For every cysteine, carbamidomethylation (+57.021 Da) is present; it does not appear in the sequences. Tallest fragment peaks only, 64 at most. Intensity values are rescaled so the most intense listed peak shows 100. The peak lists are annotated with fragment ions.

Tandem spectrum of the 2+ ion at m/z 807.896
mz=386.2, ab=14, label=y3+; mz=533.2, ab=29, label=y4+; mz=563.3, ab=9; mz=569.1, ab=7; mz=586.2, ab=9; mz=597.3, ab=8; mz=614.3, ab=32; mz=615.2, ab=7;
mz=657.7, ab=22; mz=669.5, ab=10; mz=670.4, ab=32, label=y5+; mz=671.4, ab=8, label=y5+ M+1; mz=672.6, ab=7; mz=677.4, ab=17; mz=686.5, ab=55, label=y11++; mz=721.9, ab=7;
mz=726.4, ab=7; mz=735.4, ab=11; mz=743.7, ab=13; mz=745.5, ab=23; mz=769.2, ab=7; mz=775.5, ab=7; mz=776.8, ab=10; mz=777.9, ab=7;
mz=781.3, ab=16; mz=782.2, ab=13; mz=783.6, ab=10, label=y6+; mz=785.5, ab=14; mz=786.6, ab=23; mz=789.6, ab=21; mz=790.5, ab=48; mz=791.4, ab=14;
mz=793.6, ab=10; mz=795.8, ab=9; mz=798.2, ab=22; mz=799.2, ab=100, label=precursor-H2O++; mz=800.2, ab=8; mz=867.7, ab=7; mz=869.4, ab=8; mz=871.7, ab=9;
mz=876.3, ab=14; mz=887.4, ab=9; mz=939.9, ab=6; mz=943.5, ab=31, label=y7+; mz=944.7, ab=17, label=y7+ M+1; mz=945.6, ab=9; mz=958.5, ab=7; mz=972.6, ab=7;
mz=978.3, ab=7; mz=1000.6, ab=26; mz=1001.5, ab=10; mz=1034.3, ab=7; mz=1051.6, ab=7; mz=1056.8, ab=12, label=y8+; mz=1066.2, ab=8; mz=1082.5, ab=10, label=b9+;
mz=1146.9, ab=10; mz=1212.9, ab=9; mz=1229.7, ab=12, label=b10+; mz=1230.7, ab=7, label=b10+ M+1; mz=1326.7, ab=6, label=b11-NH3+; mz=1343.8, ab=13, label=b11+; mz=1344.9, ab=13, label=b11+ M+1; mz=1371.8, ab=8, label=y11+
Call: KDSNNLCLHFNPR (prob. 99%)
Formula: C68H107N23O21S | Calculated mass: 1613.7733 Da | Share of listed intensity explained: 39% | Bond coverage: 8 of 12 | Source protein: Galectin-1 (Lgals1, P16045) | Residues: 37-49 | Measured neutral mass: 1613.777 Da | Order not fixed by the main ion series: K1-D2, S3-N5, P12-R13

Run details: The biological material was derived from Mus musculus. The study asks how chemotherapy changes the protein cargo of extracellular vesicles released by mouse 4T1 breast cancer cells. Cells were treated for 72 h with paclitaxel or its vehicle, cremophor, and EVs were isolated by ultracentrifugation for proteomics. Two acquisition batches each hold paired paclitaxel and vehicle samples. Sample conditions: strain: 4T1; material: extracellular vesicles; treatment: paclitaxel; time: 72 h; medium: EV-depleted medium with 5% FBS. MS used: LTQ Orbitrap Elite. MS2 resolution: low (0.5 m/z tolerance).